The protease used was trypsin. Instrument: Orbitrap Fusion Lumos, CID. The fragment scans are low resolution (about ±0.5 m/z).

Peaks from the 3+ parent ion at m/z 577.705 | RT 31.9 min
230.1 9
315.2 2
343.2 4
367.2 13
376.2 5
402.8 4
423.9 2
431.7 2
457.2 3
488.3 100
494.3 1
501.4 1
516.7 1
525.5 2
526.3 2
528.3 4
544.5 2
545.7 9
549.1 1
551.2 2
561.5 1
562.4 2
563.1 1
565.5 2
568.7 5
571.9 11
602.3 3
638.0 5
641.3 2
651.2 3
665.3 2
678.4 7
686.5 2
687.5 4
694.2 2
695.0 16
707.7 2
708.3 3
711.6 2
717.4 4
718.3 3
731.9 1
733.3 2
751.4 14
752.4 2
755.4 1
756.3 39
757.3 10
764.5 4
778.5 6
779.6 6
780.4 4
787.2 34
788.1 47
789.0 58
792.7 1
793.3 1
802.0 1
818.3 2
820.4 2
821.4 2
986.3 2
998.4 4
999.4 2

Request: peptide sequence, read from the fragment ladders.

At charge 3+, a precursor m/z of 577.705 gives a neutral mass of 1730.093 Da.

Reading the b ions from the N-terminus, with a proton (1.007) as the start:
b1 343.2: +342.2 = L/I with the terminal +229.16
b2 457.2: +114.0 = N
b3 528.3: +71.1 = A
b4 641.3: +113.0 = L/I
b5 756.3: +115.0 = D
b7 998.4: +242.1 = maybe E + L/I, or N + Q; order not shown
From the last b ion up to MH+ less water: 714.7 = a gap consistent with K(+229.16) + K(+229.16)

Combined: (+229.16)-LNALD<242.1><714.7>. These steps give only the mass of each gap. I and L are not distinguished.

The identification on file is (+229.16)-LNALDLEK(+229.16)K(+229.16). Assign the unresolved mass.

- LE: calculated 242.127, observed 242.1
- K(+229.16)K(+229.16): calculated 714.516, observed 714.7
Total: 1730.091 Da calculated, 1730.093 Da from the precursor.

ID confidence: 0.99
Explained peaks: 376.2 y1 | 367.2 y2++ | 488.3 y4++ | 545.7 y5++ | 602.3 y6++ | 638.0 y7++ | 695.0 y8++ | 343.2 b1 | 457.2 b2 | 528.3 b3 | 641.3 b4 | 756.3 b5 | 998.4 b7 | 678.4 b8++ | 571.9 prec-H2O+++ | 757.3 b5 13C | 999.4 b7 13C